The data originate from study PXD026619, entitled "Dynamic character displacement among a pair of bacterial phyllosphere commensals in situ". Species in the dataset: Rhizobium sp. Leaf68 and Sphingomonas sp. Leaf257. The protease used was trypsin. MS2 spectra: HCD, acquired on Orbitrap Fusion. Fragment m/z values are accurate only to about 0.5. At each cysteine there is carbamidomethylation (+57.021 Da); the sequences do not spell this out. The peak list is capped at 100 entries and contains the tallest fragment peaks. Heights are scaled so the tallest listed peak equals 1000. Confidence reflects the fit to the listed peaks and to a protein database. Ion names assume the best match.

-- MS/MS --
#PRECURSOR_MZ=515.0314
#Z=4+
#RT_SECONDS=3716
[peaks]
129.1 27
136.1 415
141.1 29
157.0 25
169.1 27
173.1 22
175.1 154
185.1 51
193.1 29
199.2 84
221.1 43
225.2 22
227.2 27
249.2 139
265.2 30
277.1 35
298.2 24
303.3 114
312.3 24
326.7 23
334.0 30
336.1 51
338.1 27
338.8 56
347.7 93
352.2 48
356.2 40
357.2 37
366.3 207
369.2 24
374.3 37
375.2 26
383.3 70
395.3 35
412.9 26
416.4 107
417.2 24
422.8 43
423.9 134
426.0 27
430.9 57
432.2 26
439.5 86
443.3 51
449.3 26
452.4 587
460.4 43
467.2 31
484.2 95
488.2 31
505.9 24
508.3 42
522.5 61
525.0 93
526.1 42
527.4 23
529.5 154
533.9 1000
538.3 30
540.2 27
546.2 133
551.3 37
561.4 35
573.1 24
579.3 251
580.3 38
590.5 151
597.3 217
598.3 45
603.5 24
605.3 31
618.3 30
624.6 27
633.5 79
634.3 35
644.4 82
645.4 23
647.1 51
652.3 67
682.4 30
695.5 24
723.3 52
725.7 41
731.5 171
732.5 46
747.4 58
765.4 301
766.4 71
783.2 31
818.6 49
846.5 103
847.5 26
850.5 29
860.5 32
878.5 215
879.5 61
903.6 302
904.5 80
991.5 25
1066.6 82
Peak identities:
175.1  y1
303.3  y2
416.4  y3
529.5  y4
644.4  y5
731.5  y6
366.3  y6++
846.5  y7
423.9  y7++
903.6  y8
452.4  y8++
1066.6  y9
533.9  y9++
590.5  y10++
352.2  b3
597.3  b6
347.7  b7++
765.4  b8
878.5  b9
991.5  b10
525.0  y9-H2O++
508.3  b5-H2O
579.3  b6-H2O
747.4  b8-H2O
136.1  immonium Y
417.2  y3 13C
580.3  b6-H2O 13C
598.3  b6 13C
645.4  y5 13C
732.5  y6 13C
847.5  y7 13C
879.5  b9 13C
904.5  y8 13C
Interpretation: TLHSSAPALIYGDSDLIKR
Reliability: 99%
Not ruled out: none close
PTMs: none
Calculated mass: 2056.0953 Da
Mass error: +0.6 ppm
Explained intensity: 66%
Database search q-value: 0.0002
Precursor neutral mass: 2056.096 Da
Order not shown by the fragments: T1-H3, S4-A6